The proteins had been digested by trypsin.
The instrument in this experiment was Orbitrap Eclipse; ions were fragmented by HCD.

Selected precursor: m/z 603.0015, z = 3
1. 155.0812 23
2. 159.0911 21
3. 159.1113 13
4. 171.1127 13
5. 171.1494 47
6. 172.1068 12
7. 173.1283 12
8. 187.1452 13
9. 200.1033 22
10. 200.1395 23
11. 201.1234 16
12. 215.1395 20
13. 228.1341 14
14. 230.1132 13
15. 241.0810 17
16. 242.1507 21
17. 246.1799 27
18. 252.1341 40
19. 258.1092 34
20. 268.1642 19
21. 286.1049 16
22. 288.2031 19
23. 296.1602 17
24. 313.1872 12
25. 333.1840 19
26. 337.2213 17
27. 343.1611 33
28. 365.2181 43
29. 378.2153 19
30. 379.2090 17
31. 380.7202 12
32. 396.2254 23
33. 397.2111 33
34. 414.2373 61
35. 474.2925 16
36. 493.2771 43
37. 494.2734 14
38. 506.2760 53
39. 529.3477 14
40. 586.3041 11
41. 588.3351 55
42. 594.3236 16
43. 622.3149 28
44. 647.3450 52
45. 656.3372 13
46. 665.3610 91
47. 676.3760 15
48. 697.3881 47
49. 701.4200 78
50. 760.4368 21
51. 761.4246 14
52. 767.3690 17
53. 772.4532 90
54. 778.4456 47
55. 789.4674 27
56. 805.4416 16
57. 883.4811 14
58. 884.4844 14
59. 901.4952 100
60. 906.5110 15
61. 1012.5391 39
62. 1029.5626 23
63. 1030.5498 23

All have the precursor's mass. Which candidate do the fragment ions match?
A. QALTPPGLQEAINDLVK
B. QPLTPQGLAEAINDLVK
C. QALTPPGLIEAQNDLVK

Answer: A
The b and y ion matches total 14 for A, 8 for B and 10 for C.

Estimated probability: 99%
Interpreted peaks:
y2	246.1799
y4	474.2925
y5	588.3351
y6	701.4200
y7	772.4532
y8	901.4952
y9	1029.5626
y13(2+)	697.3881
b2	200.1033
b3	313.1872
b4	414.2373
b7	665.3610
b8	778.4456
b9	906.5110
y7-NH3(2+)	378.2153
y8-H2O	883.4811
y9-NH3	1012.5391
y9-H2O(2+)	506.2760
b3-NH3	296.1602
b4-H2O	396.2254
b4-NH3	397.2111
b5-H2O	493.2771
b7-H2O	647.3450
b8-H2O	760.4368
b8-NH3	761.4246
a2	172.1068
int. PG	155.0812
int. GL	171.1127
int. LT-CO	187.1452
int. IN-CO	200.1395
int. LT	215.1395
int. IN	228.1341
int. QE-CO	230.1132
int. LQ	242.1507
int. PPG	252.1341
int. QE	258.1092
int. PGL	268.1642
int. IND	343.1611
int. PPGL	365.2181
y8-H2O iso1	884.4844